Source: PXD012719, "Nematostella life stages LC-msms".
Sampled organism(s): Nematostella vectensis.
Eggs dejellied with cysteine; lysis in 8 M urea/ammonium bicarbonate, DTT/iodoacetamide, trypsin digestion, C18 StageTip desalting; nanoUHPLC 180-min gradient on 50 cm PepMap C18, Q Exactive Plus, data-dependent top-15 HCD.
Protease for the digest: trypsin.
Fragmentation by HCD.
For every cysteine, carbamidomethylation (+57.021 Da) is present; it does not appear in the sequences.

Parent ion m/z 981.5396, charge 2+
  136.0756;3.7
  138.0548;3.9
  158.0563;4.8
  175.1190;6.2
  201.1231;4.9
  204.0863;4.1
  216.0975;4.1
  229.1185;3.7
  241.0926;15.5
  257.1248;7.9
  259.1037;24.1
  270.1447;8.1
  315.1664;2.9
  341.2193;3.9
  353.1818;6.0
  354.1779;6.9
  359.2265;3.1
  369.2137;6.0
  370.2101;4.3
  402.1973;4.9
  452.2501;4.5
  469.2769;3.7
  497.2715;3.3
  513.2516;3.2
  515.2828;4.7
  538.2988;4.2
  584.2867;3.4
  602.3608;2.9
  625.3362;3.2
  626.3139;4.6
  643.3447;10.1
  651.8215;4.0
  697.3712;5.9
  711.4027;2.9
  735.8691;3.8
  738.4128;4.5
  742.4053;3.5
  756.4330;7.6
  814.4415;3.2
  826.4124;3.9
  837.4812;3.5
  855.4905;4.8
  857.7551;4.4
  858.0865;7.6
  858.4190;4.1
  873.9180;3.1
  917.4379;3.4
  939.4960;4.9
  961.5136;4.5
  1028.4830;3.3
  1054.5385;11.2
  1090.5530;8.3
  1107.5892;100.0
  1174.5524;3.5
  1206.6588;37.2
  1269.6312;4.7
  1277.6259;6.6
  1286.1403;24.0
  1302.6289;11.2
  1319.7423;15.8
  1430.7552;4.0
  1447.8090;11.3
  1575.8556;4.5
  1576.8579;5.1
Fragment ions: 175.1190 [y1], 201.1231 [b2], 257.1248 [internal-QQ], 270.1447 [b3-H2O], 315.1664 [internal-SVQ], 341.2193 [internal-QIV], 369.2137 [b4-H2O], 370.2101 [internal-QQI], 402.1973 [internal-SSVQ], 469.2769 [internal-VQQI], 497.2715 [b5-H2O], 513.2516 [y4], 515.2828 [b5], 584.2867 [y5], 625.3362 [b6-H2O], 626.3139 [b6-NH3], 643.3447 [b6], 697.3712 [y6], 738.4128 [b7-H2O], 756.4330 [b7], 826.4124 [y7], 837.4812 [b8-H2O], 855.4905 [b8], 939.4960 [y8], 1090.5530 [y10-NH3], 1107.5892 [y10], 1206.6588 [y11], 1319.7423 [y12], 1430.7552 [y13-NH3], 1447.8090 [y13], 1575.8556 [y14], 1576.8579 [y14 13C]
Suggested sequence: ISSVQQIVPALELANSHR - 99%
Modifications: none
Calculated monoisotopic mass: 1961.0694 Da
Explained intensity: 60%
Cleavages seen: 12 of 17
Protein match: Heat shock protein 60 (NEMVEDRAFT_v1g178049, A7RHS7)
Position in protein: 261-278
Organism: Nematostella vectensis
Measured neutral mass: 1961.065 Da
Residues the ladder does not order: I1-S2, S3-V4, P9-A10, N15-H17